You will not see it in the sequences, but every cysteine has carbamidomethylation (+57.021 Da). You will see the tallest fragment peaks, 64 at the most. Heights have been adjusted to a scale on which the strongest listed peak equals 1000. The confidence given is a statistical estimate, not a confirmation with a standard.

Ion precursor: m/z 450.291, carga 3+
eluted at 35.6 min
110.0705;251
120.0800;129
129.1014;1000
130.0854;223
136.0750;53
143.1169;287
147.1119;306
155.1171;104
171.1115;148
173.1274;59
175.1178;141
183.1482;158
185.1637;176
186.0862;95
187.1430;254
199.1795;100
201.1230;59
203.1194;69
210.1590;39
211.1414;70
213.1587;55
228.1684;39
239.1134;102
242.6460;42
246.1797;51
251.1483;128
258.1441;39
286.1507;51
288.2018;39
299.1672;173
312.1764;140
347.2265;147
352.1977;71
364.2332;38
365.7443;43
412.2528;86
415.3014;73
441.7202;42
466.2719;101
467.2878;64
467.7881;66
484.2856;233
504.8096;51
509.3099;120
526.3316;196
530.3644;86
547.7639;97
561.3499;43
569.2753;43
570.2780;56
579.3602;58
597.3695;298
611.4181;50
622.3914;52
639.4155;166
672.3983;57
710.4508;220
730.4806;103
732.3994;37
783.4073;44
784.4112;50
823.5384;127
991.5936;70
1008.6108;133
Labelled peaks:
- 147.1119: y1 +K
- 246.1797: y2 +V
- 347.2265: y3 +T
- 484.2856: y4 +H
- 242.6460: y4(2+)
- 597.3695: y5 +L
- 710.4508: y6 +L
- 823.5384: y7 +L
- 1008.6108: y9 +GQ
- 504.8096: y9(2+)
- 561.3499: y10(2+) +I
- 228.1684: b2 +KV
- 526.3316: b5 +IGQ
- 639.4155: b6 +L
- 129.1014: y1-H2O
- 130.0854: y1-NH3
- 466.2719: y4-H2O
- 579.3602: y5-H2O
- 467.7881: y8-NH3(2+)
- 991.5936: y9-NH3
- 210.1590: b2-H2O
- 211.1414: b2-NH3
- 509.3099: b5-NH3
- 622.3914: b6-NH3
- 611.4181: a6
- 143.1169: internal IG-CO
- 171.1115: internal IG
- 173.1274: internal TV-CO
- 185.1637: internal VI-CO
- 186.0862: internal GQ
- 201.1230: internal TV
- 213.1587: internal VI
- 239.1134: internal HT
- 251.1483: internal LH
- 299.1672: internal IGQ
- 352.1977: internal LHT
- 364.2332: internal LLH
- 412.2528: internal IGQL
- 110.0705: imm H
Call: KVIGQLLLHTVK
ID confidence: very high, 99%
Modified residues: none
Molecular formula: C63H113N17O15
Calculated monoisotopic mass: 1347.8602 Da
Matched intensity: 73%
Precursor neutral mass: 1347.851 Da
Order not fixed by the main ion series: K1-V2, G4-Q5

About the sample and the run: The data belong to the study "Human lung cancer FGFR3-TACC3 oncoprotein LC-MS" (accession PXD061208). Sample from Homo sapiens. Sample conditions: strain: A549; material: cell lysate immunoprecipitate; extract: anti-FLAG immunoprecipitation. The proteins had been digested by trypsin. The mass spectrometer used was Orbitrap Exploris 480, with HCD as the fragmentation method.